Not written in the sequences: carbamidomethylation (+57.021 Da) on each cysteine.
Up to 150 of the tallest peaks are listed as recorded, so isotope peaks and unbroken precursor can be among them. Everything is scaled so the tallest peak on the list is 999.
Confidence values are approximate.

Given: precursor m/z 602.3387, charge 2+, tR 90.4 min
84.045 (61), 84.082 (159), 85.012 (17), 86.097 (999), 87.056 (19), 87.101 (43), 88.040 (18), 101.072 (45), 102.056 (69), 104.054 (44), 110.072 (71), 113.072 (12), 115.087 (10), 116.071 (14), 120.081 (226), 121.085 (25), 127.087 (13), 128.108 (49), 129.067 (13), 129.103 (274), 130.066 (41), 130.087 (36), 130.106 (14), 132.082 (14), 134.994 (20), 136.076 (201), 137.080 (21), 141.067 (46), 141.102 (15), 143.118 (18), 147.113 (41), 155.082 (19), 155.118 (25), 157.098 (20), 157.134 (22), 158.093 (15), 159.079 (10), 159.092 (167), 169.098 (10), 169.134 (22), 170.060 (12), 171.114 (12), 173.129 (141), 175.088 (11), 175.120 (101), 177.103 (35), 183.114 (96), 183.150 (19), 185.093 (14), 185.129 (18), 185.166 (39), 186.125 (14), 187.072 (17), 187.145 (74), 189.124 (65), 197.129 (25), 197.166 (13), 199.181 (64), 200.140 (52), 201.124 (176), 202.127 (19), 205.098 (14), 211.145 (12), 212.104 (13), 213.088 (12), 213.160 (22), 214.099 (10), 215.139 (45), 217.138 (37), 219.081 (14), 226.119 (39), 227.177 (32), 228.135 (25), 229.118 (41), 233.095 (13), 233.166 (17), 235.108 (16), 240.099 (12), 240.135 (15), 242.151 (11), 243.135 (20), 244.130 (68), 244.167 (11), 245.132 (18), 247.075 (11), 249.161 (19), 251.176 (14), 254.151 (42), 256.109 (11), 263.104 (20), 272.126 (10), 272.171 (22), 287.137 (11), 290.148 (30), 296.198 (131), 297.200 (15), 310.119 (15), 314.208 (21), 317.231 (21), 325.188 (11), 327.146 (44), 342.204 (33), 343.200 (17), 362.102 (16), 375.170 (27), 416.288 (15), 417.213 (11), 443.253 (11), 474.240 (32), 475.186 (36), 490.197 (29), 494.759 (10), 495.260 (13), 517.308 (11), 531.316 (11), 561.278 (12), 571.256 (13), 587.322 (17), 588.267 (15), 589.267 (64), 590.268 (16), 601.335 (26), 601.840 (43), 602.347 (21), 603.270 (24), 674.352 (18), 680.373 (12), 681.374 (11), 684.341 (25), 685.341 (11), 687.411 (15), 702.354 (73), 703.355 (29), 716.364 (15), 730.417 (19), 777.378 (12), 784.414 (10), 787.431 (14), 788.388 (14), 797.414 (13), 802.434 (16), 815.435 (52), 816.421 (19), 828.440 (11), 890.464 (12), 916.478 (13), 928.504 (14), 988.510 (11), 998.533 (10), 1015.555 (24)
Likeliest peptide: none found
Observed mass: 1202.663 Da

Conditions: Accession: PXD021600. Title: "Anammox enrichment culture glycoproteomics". The study's record names Candidatus Kuenenia stuttgartensis and Candidatus Brocadia sapporoensis. Experimental condition: material: enrichment culture biomass. Enzyme used for proteolysis: trypsin. Instrument: Q Exactive (fragmentation by HCD).